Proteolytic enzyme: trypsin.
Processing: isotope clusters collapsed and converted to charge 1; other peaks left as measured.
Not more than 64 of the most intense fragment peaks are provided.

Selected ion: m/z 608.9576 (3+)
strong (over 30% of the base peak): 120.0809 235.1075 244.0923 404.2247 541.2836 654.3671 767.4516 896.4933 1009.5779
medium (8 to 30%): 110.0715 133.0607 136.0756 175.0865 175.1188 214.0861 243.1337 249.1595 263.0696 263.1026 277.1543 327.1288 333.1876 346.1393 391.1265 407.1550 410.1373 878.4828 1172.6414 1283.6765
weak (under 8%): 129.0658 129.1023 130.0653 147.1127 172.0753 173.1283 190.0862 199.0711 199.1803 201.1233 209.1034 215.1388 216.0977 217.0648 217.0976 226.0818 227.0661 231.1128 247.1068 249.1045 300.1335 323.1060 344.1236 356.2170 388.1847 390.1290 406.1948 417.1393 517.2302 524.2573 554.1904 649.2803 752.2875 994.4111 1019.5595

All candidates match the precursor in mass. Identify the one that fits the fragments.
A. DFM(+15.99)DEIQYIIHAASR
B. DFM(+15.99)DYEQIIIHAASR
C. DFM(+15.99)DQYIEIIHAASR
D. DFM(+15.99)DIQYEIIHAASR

Answer: C (DFM(+15.99)DQYIEIIHAASR). For the b and y ions, the match counts are 8 for A, 8 for B, 11 for C and 9 for D.

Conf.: 0.99
Fragment ions: 110.07 [H immonium]; 120.08 [F immonium]; 136.08 [Y immonium]; 175.12 [y1]; 209.10 [internal HA]; 215.14 [internal IE-28]; 216.10 [internal DQ-28]; 235.11 [a2]; 243.13 [internal IE]; 244.09 [internal DQ]; 249.16 [internal YI-28]; 263.07 [internal M(+15.99)D]; 263.10 [b2]; 277.15 [internal YI]; 333.19 [y3]; 346.14 [b3-64]; 356.22 [internal IEI]; 388.18 [internal YIE-18]; 391.13 [internal M(+15.99)DQ]; 404.22 [y4]; 406.19 [internal YIE]; 407.16 [internal DQY]; 410.14 [b3]; 524.26 [y5-17]; 541.28 [y5]; 554.19 [internal M(+15.99)DQY]; 654.37 [y6]; 752.29 [b6-64]; 767.45 [y7]; 878.48 [y8-18]; 896.49 [y8]; 994.41 [b8-64]; 1009.58 [y9]; 1172.64 [y10]; 1283.68 [y11-17]